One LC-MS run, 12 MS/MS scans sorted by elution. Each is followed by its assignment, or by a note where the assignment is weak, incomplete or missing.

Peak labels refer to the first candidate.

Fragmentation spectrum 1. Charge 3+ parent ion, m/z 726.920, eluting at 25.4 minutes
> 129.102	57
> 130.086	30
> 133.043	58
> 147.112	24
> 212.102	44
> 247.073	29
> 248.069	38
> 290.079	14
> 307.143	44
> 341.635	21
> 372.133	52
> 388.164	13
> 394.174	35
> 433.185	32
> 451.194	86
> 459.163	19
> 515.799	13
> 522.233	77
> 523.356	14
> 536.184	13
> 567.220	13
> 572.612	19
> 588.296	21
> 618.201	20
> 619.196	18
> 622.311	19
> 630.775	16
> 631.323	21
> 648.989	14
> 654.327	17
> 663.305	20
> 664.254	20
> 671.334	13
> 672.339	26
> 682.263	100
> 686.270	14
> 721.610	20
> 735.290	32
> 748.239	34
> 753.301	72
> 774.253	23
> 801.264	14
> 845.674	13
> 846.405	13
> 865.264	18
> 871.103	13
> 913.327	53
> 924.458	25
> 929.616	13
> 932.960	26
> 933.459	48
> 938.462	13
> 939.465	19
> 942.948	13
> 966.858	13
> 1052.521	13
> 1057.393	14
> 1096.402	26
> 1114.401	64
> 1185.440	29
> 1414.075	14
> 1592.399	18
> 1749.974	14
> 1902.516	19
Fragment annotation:
y1 147.112
y2 307.143
y3 394.174
y4 451.194
y5 522.233
y6 682.263
y6^2+ 341.635
y7 753.301
y8 913.327
y10 1057.393
y11 1114.401
y12 1185.440
b2 247.073
b5 618.201
b7 865.264
y1-18 129.102
y1-17 130.086
y4-18 433.185
y6-18 664.254
y7-18 735.290
y11-18 1096.402
PN internal 212.102
C[Carbamidomethyl]S internal 248.069
C[Carbamidomethyl]E internal 290.079
PNC[Carbamidomethyl] internal 372.133
PNC[Carbamidomethyl]S internal 459.163
PNC[Carbamidomethyl]SC[Carbamidomethyl] internal 619.196
PNC[Carbamidomethyl]SC[Carbamidomethyl]E internal 748.239
Imm-C(cam) 133.043
Candidates, best first:
1) MDPNC[Carbamidomethyl]SC[Carbamidomethyl]EAGGSC[Carbamidomethyl]AC[Carbamidomethyl]AGSC[Carbamidomethyl]K (99%)
Molecular formula: C78H127N27O34S6 | Calculated mass: 2177.7363 Da | Bond coverage: 14 of 19 | Protein: Metallothionein-1H (MT1H, P80294)

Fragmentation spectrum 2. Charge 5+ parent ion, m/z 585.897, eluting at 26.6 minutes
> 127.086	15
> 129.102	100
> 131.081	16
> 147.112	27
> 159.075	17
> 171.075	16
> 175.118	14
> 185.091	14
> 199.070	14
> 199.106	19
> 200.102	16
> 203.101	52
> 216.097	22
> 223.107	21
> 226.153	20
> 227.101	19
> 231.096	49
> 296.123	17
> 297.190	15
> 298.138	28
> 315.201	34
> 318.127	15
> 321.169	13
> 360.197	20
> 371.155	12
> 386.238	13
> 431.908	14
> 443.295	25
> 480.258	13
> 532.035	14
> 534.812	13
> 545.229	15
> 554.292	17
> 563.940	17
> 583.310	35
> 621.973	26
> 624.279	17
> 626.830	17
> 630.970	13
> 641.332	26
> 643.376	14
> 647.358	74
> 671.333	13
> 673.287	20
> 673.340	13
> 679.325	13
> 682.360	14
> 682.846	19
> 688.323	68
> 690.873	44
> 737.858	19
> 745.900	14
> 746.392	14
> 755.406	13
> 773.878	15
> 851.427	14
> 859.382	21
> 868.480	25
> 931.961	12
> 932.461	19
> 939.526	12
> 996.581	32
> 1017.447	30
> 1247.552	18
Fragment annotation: nothing assigned
Candidates, best first: not identified

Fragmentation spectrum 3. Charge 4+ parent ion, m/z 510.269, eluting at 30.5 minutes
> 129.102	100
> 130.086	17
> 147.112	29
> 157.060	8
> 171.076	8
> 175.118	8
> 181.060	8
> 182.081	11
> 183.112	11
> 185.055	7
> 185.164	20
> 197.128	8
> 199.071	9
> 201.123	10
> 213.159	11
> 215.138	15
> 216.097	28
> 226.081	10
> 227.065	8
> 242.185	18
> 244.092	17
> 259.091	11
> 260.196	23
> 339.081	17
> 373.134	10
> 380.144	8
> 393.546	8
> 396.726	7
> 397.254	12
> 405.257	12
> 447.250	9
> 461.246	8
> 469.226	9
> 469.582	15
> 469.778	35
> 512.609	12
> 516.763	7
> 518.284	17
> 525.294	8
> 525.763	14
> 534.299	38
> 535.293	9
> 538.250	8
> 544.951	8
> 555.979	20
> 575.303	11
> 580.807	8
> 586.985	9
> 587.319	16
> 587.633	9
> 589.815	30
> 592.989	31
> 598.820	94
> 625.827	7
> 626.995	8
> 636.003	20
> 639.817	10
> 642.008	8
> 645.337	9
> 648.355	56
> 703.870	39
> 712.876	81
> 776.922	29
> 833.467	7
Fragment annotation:
y1 147.112
y2 260.196
y3 397.254
y6^2+ 405.257
y7^2+ 469.778
y8^2+ 534.299
y9^2+ 598.820
y10^2+ 648.355
y11^2+ 712.876
y12^2+ 776.922
y12^3+ 518.284
y13^2+ 833.467
y13^3+ 555.979
y15^3+ 642.008
b2 244.092
b3 373.134
y1-18 129.102
y1-17 130.086
y2-18 242.185
y8-18^2+ 525.294
y9-18^2+ 589.815
y11-18^2+ 703.870
b2-18 226.081
b2-17 227.065
a2 216.097
EE internal 259.091
Candidates, best first:
1) NEELKEVEEERKQHLK (99%)
Molecular formula: C86H144N26O31 | Calculated mass: 2037.0491 Da | Bond coverage: 13 of 15 | Protein: DNA repair protein RAD50 (RAD50, Q92878)

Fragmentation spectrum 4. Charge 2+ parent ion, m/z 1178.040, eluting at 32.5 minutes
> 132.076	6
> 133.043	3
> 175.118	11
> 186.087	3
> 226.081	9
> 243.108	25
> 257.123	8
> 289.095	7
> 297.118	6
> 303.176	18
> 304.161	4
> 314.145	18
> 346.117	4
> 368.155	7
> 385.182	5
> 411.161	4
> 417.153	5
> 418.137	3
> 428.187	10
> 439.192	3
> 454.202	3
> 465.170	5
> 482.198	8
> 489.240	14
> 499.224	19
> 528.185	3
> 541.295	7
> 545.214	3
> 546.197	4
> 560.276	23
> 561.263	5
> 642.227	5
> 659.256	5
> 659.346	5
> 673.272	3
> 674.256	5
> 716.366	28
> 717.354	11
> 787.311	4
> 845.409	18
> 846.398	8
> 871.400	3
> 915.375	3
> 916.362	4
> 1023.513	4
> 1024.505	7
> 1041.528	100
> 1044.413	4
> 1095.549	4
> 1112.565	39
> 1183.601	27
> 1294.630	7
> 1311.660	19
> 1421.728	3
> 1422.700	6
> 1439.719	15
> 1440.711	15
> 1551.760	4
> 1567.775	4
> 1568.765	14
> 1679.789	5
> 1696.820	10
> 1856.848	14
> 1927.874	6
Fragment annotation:
y1 175.118
y2 303.176
y4 489.240
y5 560.276
y6 659.346
y7 716.366
y8 845.409
y10 1041.528
y11 1112.565
y12 1183.601
y13 1311.660
y14 1439.719
y15 1568.765
y16 1696.820
y17 1856.848
y18 1927.874
b2 243.108
b3 314.145
b4 428.187
b5 499.224
b6 659.256
b7 787.311
b8 916.362
b9 1044.413
y10-18 1023.513
y10-17 1024.505
y13-17 1294.630
y14-17 1422.700
y16-17 1679.789
b2-17 226.081
b3-17 297.118
b4-17 411.161
b5-17 482.198
b6-17 642.227
AN internal 186.087
QQ internal 257.123
C[Carbamidomethyl]Q internal 289.095
NAC[Carbamidomethyl] internal 346.117
QANA internal 385.182
ANAC[Carbamidomethyl] internal 417.153
C[Carbamidomethyl]QQ[Deamidated] internal 418.137
C[Carbamidomethyl]QQ[Deamidated]Q internal 546.197
Imm-C(cam) 133.043
y14 M+1 1440.711
Candidates, best first:
1) NQANAC[Carbamidomethyl]QQ[Deamidated]QQAAPVEGVAGEQR (80%)
2) NQANAC[Carbamidomethyl]QQQ[Deamidated]QAAPVEGVAGEQR (15%)
The site of the modification is ambiguous.
Protein: Spectrin alpha chain, erythrocytic 1 (SPTA1, P02549)

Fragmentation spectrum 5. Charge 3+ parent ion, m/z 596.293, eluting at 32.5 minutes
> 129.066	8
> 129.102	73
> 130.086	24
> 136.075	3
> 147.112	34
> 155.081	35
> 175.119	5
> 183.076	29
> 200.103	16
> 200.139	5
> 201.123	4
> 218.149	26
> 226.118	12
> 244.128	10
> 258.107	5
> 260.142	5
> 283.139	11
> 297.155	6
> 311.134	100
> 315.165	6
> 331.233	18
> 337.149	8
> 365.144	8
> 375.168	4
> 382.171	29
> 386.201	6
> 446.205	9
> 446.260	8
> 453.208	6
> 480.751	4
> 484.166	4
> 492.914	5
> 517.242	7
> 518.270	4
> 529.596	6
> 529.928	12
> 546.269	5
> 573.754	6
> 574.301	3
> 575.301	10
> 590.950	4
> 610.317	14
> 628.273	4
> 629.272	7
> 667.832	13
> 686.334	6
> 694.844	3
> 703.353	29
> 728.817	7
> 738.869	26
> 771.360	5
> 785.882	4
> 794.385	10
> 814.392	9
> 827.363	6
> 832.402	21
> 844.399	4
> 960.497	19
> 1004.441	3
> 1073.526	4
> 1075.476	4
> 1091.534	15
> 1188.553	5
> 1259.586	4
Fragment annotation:
y1 147.112
y2 218.149
y3 331.233
y4 446.260
y5 575.301
y6 703.353
y7 832.402
y8 960.497
y8^2+ 480.751
y9 1091.534
y9^2+ 546.269
y10^2+ 610.317
y11^2+ 667.832
y13^2+ 738.869
y13^3+ 492.914
b2 183.076
b3 311.134
b4 382.171
b5 453.208
b8 827.363
b13^2+ 728.817
y1-18 129.102
y1-17 130.086
y2-18 200.139
y2-17 201.123
y6-17 686.334
y7-18 814.392
y9-18 1073.526
y12-17^2+ 694.844
y14-17^2+ 794.385
b4-17 365.144
a2 155.081
a3 283.139
AQ internal 200.103
DK internal 244.128
EQ internal 258.107
KM internal 260.142
ADK internal 315.165
DKM internal 375.168
KEQ internal 386.201
ADKM internal 446.205
MKEQ internal 517.242
Candidates, best first:
1) [Gln->pyro-Glu]-QAQAADKMKEQEDLAK (99%)
Molecular formula: C74H123N21O28S | Calculated mass: 1785.8567 Da | Bond coverage: 14 of 15 | Protein: ADP-ribosylation factor GTPase-activating protein 3 (ARFGAP3, Q9NP61)

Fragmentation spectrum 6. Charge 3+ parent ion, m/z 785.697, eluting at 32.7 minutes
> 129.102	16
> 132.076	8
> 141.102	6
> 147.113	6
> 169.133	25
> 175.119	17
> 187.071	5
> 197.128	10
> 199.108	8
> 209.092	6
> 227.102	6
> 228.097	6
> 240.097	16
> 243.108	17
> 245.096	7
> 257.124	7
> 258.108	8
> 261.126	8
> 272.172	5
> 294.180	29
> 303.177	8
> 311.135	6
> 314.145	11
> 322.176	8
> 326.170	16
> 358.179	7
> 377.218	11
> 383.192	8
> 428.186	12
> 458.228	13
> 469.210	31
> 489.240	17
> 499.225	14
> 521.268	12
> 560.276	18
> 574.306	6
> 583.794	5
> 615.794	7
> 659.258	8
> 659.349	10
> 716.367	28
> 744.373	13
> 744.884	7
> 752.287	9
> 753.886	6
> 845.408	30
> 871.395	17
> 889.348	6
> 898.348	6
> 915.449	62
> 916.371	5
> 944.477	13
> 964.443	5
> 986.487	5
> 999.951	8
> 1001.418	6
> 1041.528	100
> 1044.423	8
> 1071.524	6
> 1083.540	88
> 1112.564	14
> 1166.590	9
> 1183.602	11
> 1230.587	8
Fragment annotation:
y1 175.119
y2 303.177
y4 489.240
y5 560.276
y6 659.349
y7 716.367
y8 845.408
y9 944.477
y10 1041.528
y10^2+ 521.268
y11 1112.564
y12 1183.602
y18^2+ 964.443
b2 243.108
b3 314.145
b4 428.186
b5 499.225
b6 659.258
b9 1044.423
y12-17^2+ 583.794
b8-18 898.348
PV-28 internal 169.133
EG internal 187.071
PV internal 197.128
QQ internal 257.124
QQ[Deamidated] internal 258.108
PVE internal 326.170
PVEG internal 383.192
Candidates, best first:
1) NQANAC[Carbamidomethyl]QQ[Deamidated]QQAAPVEGVAGEQR (35%)
2) NQANAC[Carbamidomethyl]QQQ[Deamidated]QAAPVEGVAGEQR (30%)
3) NQANAC[Carbamidomethyl]Q[Deamidated]QQQAAPVEGVAGEQR (25%)
4) NQANAC[Carbamidomethyl]QQQQ[Deamidated]AAPVEGVAGEQR (5%)
The site of the modification is ambiguous.
Protein: Spectrin alpha chain, erythrocytic 1 (SPTA1, P02549)

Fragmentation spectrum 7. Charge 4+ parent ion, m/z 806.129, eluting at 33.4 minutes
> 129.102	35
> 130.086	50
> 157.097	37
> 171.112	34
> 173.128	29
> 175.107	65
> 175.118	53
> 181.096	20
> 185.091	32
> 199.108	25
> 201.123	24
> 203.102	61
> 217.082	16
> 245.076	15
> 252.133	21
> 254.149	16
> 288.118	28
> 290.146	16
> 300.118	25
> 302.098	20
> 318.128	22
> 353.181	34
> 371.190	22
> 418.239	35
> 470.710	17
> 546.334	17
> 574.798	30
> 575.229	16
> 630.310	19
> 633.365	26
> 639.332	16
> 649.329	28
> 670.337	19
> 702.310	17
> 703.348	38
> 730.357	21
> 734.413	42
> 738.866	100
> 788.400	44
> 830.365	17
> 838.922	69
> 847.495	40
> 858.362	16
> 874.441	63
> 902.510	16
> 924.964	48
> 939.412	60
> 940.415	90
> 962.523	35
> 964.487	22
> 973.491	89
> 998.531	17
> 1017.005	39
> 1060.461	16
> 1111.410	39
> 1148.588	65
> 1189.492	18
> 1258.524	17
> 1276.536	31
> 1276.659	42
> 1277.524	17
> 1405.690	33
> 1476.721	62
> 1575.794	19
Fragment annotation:
y1 175.118
y2 290.146
y3 418.239
y4 546.334
y5 633.365
y6 734.413
y7 847.495
y8 962.523
y10 1148.588
y10^2+ 574.798
y12 1405.690
y12^2+ 703.348
y13 1476.721
y13^2+ 738.866
y14 1575.794
y14^2+ 788.400
y15^2+ 838.922
y16^2+ 874.441
y17^2+ 924.964
y18^2+ 973.491
y18^3+ 649.329
y19^2+ 1017.005
b2 203.102
b3 318.128
b6 575.229
b11 1189.492
b12 1276.536
y11-17^2+ 630.310
y13-17^2+ 730.357
y18-18^2+ 964.487
b2-18 185.091
b3-18 300.118
b12-18 1258.524
a2 175.107
VA internal 171.112
TV-28 internal 173.128
PT-18 internal 181.096
PT internal 199.108
TV internal 201.123
TD internal 217.082
DE internal 245.076
DEG internal 302.098
PTAT internal 371.190
Candidates, best first:
1) TTDEGAKNNEESPTATVAEQGEDITSKKDR (99%)
Molecular formula: C129H213N39O57 | Calculated mass: 3220.4968 Da | Bond coverage: 20 of 29 | Protein: Peptidyl-prolyl cis-trans isomerase FKBP5 (FKBP5, Q13451)

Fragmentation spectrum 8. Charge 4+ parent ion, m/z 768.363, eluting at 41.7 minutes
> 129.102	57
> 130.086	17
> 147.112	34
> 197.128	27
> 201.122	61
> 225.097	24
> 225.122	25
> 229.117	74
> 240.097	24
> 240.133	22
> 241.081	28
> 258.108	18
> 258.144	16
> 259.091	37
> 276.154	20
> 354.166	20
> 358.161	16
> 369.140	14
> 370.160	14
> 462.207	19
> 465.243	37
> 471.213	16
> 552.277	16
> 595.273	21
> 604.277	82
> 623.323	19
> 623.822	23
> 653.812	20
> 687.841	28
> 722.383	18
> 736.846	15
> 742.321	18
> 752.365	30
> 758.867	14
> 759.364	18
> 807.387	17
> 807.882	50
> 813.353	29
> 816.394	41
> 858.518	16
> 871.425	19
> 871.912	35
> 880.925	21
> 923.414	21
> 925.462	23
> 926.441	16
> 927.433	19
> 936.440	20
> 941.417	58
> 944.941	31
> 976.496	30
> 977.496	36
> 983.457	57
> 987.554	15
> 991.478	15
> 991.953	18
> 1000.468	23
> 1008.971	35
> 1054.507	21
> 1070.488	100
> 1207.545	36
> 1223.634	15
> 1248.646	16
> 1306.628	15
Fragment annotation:
y1 147.112
y2 276.154
y7 858.518
y8 987.554
y10^2+ 623.323
y11^2+ 687.841
y12^2+ 752.365
y13^2+ 816.394
y15^2+ 944.941
y16^2+ 1008.971
b2 225.122
b3 354.166
b8 941.417
b8^2+ 471.213
b9 1054.507
y1-18 129.102
y1-17 130.086
y2-18 258.144
y13-18^2+ 807.387
y13-17^2+ 807.882
y14-18^2+ 871.425
y14-17^2+ 871.912
y16-17^2+ 1000.468
b8-18 923.414
b8-18^2+ 462.207
a2 197.128
y10^2+ M+1 623.822
Candidates, best first:
1) [Gln->pyro-Glu]-QLEEEKNSLQEQQEEEEEARKNLEK (99%)
Molecular formula: C126H204N36O53 | Calculated mass: 3069.4374 Da | Bond coverage: 13 of 24 | Protein: Myosin-10 (MYH10, P35580)

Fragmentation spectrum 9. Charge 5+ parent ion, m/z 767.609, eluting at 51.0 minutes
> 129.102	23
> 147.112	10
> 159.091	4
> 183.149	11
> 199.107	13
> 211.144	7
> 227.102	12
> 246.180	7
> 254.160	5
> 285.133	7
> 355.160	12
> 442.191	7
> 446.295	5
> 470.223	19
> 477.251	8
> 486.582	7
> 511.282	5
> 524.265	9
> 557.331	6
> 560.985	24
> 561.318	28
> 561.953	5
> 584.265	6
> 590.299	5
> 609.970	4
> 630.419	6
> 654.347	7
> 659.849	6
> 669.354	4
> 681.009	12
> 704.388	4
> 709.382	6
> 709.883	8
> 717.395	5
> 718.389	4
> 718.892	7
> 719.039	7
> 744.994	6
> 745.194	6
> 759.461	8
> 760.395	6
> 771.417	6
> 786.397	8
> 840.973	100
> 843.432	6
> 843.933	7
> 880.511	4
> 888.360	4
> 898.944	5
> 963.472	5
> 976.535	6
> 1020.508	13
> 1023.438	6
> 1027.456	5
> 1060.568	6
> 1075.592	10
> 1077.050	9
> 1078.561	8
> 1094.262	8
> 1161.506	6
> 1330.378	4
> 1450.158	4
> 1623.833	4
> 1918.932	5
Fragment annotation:
y1 147.112
y2 246.180
y4 446.295
y6 630.419
y7 759.461
y14^2+ 840.973
y14^3+ 560.985
y17^2+ 976.535
y19^2+ 1075.592
y19^3+ 717.395
y28^3+ 1060.568
b2 211.144
b6 654.347
b8 880.511
b15^3+ 561.953
b20^2+ 1077.050
y1-18 129.102
a2 183.149
PEQ internal 355.160
PEQS internal 442.191
PTGVD internal 470.223
Imm-W 159.091
y14^3+ M+1 561.318
Candidates, best first:
1) IPEQSVLLLHAC[Carbamidomethyl]AHNPTGVDPRPEQWKEIATVVK selected as M+1 (90%)
Molecular formula: C171H274N48O50S | Calculated mass: 3832.0094 Da | Bond coverage: 11 of 33 | Protein: Aspartate aminotransferase, mitochondrial (GOT2, P00505)

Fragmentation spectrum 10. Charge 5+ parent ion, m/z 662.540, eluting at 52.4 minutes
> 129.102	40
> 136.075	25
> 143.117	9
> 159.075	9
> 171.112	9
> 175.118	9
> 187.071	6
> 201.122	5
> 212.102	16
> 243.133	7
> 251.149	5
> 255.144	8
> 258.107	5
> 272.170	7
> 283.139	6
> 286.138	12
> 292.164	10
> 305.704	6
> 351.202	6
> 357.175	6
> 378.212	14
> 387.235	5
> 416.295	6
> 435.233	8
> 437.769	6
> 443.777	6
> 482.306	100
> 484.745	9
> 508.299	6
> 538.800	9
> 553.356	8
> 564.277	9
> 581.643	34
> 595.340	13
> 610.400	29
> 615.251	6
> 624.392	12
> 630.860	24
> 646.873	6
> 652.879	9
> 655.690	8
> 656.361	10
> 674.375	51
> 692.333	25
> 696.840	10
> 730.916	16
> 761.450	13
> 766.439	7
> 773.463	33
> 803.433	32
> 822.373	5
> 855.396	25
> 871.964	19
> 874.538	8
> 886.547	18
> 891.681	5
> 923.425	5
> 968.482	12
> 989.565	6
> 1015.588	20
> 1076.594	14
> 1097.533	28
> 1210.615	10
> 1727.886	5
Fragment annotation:
y1 175.118
y3 416.295
y4 553.356
y5 624.392
y6 761.450
y7 874.538
y7^2+ 437.769
y8 989.565
y9 1076.594
y9^2+ 538.800
y10^2+ 595.340
y11^2+ 630.860
y12^2+ 674.375
y13^2+ 730.916
y14^2+ 766.439
ADA internal 258.107
PNA internal 283.139
Candidates, best first:
1) [Carbamyl]-VADALTNAVAHVDDMPNALSALSDLHAHKLR (90%)
Molecular formula: C141H230N44O46S | Calculated mass: 3307.6732 Da | Bond coverage: 13 of 30 | Protein: Hemoglobin subunit alpha (HBA1, P69905)

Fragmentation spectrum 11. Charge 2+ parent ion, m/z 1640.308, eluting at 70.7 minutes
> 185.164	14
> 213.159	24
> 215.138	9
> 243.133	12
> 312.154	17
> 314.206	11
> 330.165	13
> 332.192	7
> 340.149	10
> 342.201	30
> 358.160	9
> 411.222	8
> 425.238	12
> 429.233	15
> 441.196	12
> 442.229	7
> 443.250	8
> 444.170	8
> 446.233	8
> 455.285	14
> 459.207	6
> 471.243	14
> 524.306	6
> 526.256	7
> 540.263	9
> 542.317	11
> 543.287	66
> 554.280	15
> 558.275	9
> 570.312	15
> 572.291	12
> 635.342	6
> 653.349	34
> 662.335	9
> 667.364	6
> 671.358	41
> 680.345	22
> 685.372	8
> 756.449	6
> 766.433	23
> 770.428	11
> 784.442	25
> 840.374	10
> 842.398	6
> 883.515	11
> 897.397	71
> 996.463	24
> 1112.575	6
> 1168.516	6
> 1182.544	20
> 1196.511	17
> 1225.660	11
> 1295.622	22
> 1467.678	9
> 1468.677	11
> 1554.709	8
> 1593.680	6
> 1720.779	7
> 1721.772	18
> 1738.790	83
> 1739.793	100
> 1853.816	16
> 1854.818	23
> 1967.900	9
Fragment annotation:
y3 332.192
y4 446.233
y5 543.287
y6 680.345
y7 840.374
y8 897.397
y9 996.463
y10 1182.544
y11 1295.622
y13 1467.678
y14 1554.709
y16 1738.790
y17 1853.816
b2 213.159
b3 342.201
b4 455.285
b5 570.312
b6 671.358
b7 784.442
b8 883.515
b10 1112.575
b11 1225.660
y5-17 526.256
y16-18 1720.779
y16-17 1721.772
b6-18 653.349
b7-18 766.433
a2 185.164
a3 314.206
a5 542.317
a7 756.449
TL internal 215.138
LE internal 243.133
LDT-18 internal 312.154
LDT internal 330.165
ELD-18 internal 340.149
ELD internal 358.160
DTLV internal 429.233
LVDN internal 442.229
LDTL internal 443.250
PSSGD internal 444.170
ELDT internal 459.207
LELD internal 471.243
y13 M+1 1468.677
y16 M+1 1739.793
y17 M+1 1854.818
Candidates, best first:
1) VLELDTLVDNLSIDPSSGDIWVGC[Carbamidomethyl]HPNGQK selected as M+1 (90%)
Molecular formula: C142H224N38O49S | Calculated mass: 3277.5925 Da | Bond coverage: 22 of 29 | Protein: Serum paraoxonase/arylesterase 2 (PON2, Q15165)

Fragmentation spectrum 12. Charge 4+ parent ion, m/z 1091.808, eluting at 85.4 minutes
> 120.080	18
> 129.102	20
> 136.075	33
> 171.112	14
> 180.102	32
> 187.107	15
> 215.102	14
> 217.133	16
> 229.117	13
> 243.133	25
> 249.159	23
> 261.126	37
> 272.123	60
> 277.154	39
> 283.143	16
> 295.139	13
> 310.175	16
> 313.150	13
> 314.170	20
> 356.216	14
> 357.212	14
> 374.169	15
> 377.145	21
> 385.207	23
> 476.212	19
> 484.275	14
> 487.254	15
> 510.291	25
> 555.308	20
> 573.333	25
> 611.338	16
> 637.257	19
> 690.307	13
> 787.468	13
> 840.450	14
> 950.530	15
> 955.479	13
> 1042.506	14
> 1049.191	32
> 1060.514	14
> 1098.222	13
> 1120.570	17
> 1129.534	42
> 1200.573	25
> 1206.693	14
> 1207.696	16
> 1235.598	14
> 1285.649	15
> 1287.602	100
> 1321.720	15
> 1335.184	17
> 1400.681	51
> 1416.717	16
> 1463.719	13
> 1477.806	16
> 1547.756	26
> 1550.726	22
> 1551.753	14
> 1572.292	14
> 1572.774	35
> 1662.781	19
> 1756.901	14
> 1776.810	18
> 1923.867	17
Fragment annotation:
y6 573.333
y8 787.468
y9 950.530
y12 1206.693
y13 1321.720
y15 1477.806
y29^2+ 1572.292
y39^3+ 1416.717
b2 215.102
b3 272.123
b4 385.207
b5 484.275
b6 555.308
y1-18 129.102
b26-17^2+ 1463.719
a2 187.107
a4 357.212
PSQ-18 internal 295.139
PSQ internal 313.150
ALE internal 314.170
LEI internal 356.216
PSQY internal 476.212
PSQYVD internal 690.307
Imm-F 120.080
Imm-Y 136.075
y12 M+1 1207.696
Candidates, best first:
1) DVGIVALEIYFPSQYVDQAELEKYDGVDAGKYTIGLGQAK selected as M+1 (55%)
2) DVGIVALEIYFPSQYVDQ[Deamidated]AELEKYDGVDAGKYTIGLGQAK (30%)
3) other (15%)
The extra dalton could be deamidation or an isotope peak.
Protein: Hydroxymethylglutaryl-CoA synthase, cytoplasmic (HMGCS1, Q01581)

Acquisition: The sample was taken from Homo sapiens. Recorded for this sample: clinical group: histologically normal; time: fetal; material: liver; extract: basic reversed-phase peptide fractionation; method: basic reversed-phase fractionation, LTQ Orbitrap Elite; fraction: 01. The sample was digested using trypsin. For these spectra the fragmentation method was HCD.